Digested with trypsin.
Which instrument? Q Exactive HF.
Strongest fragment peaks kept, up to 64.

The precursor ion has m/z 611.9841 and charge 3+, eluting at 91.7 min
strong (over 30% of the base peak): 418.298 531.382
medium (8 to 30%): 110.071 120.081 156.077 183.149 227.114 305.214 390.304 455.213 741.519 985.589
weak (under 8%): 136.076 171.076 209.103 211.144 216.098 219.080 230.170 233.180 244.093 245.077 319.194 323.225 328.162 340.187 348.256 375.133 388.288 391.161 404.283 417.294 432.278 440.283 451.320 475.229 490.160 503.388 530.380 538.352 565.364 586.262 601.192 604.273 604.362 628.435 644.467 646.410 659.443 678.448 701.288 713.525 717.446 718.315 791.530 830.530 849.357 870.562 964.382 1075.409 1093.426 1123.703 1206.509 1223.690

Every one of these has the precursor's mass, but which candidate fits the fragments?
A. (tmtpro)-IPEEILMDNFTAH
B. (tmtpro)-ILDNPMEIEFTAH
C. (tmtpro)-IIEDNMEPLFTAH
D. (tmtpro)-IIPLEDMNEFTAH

Chosen: D ((tmtpro)-IIPLEDMNEFTAH). b and y ions that find a matching peak: 5 for A, 8 for B, 6 for C and 16 for D.

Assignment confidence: 99%
Ion assignments:
110.07,immonium H
120.08,immonium F
156.08,y1
183.15,internal IP-CO
209.10,y2-H2O
211.14,internal IP
216.10,internal NE-CO
227.11,y2
244.09,internal NE
245.08,internal ED
305.21,tag ion
328.16,y3
340.19,internal PLE
375.13,internal MNE
390.30,a1
391.16,internal NEF
418.30,b1
455.21,internal PLED
475.23,y4
490.16,internal EDMN
503.39,a2
531.38,b2
586.26,y5-H2O
604.27,y5
628.44,b3
701.29,y6-NH3
713.53,a4
718.32,y6
741.52,b4
849.36,y7
870.56,b5
964.38,y8
985.59,b6
1075.41,y9-H2O
1093.43,y9
1206.51,y10